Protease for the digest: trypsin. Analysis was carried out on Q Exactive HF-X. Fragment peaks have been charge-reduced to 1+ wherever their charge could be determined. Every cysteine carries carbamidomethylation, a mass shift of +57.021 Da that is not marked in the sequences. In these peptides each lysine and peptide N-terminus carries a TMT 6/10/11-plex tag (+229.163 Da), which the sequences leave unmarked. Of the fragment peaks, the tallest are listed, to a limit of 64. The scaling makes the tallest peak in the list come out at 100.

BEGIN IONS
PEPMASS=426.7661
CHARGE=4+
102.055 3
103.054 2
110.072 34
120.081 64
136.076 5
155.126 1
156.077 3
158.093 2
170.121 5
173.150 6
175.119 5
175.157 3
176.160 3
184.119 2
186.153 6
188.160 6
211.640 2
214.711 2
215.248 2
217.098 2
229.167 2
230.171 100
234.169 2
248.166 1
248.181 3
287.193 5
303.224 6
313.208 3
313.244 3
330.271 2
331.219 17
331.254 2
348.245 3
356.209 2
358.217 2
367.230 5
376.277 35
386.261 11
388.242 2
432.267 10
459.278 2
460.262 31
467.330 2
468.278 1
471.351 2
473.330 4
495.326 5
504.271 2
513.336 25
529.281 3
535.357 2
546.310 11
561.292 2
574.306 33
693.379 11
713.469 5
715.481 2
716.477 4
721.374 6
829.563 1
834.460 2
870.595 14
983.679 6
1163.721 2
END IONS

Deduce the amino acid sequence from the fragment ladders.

The precursor sits at m/z 426.7661 with charge 4+, so the neutral mass is 1703.035 Da.

y-ion series, C-terminus onward, starting at 19.018 (water plus a proton):
y1 376.277: +357.259 = K(+229.16)
y2 513.336: +137.059 = H
y3 870.595: +357.259 = K(+229.16)
y4 983.679: +113.084 = L/I
From the final y ion to the whole peptide (MH+): 720.36 = a stretch that the mass alone does not identify

We read the b series from the N-terminus, starting from a proton (1.007):
b1 331.219: +330.212 = T with the terminal +229.16
b2 460.262: +129.043 = E
b3 574.306: +114.044 = N
b4 721.374: +147.068 = F
b5 834.460: +113.086 = L/I
MH+ - H2O - last b ion: 851.57 = a stretch that the mass alone does not identify

Matched peptide: TENFLKHK. Calculated mass: 1703.034 Da. The mass differences alone cannot distinguish L from I.

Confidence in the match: 0.99
Interpreted peaks: y1 +K 376.277; y2 +H 513.336; y3 +K 870.595; y4 +L 983.679; b1 +T 331.219; b2 +E 460.262; b3 +N 574.306; b4 +F 721.374; b5 +L 834.460; y2-H2O 495.326; a1 303.224; a2 432.267; a3 546.310; a4 693.379; int(LK) 471.351; Imm-E 102.055; Imm-H 110.072; Imm-F 120.081; whole tag 230.171